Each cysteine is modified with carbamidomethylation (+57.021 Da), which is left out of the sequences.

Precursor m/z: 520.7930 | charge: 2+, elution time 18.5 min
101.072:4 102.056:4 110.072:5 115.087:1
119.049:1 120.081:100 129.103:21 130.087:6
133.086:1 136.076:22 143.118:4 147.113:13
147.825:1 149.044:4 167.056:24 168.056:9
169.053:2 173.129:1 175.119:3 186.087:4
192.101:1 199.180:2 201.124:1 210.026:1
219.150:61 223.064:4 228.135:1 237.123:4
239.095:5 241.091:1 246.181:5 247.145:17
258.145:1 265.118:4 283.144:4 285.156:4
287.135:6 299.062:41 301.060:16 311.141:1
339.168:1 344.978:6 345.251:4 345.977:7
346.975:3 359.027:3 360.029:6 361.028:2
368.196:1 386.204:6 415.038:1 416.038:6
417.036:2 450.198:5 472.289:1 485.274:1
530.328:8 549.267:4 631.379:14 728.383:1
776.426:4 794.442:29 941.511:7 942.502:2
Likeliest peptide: VFYTGQVVK
Probability: 0.99
Competing matches: none found
Theoretical neutral mass: 1039.5702 Da | Explained intensity: 66% | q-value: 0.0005 | Order not fixed by the main ion series: G5-Q6
Fragment matches:
imm(F)	120.081
a2	219.150
y7	794.442
imm(Y)	136.076
y1-18	129.103
b2	247.145
y6	631.379
y1	147.113
y5	530.328
y8	941.511
int TGQV	386.204
y1-17	130.087
int TGQ	287.135
y2	246.181
int YTGQ	450.198
y7-18	776.426
int GQV	285.156
int FY-28	283.144
imm(Q)	101.072
int YT-28	237.123
int YT	265.118
y3	345.251
int GQ	186.087
int FY	311.141
int QV	228.135

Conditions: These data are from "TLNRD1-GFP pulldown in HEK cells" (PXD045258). Derived from Homo sapiens. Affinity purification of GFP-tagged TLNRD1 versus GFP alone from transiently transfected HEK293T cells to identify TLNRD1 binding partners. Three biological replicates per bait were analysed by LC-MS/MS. Recorded for this sample: strain: HEK293T; material: cell lysate; genotype: transient expression of GFP; treatment: GFP bait (control); medium: DMEM with 10% fetal bovine serum; extract: GFP-Trap pulldown. Protein cleavage by trypsin. Mass spectrometer Orbitrap Fusion Lumos, fragmentation HCD.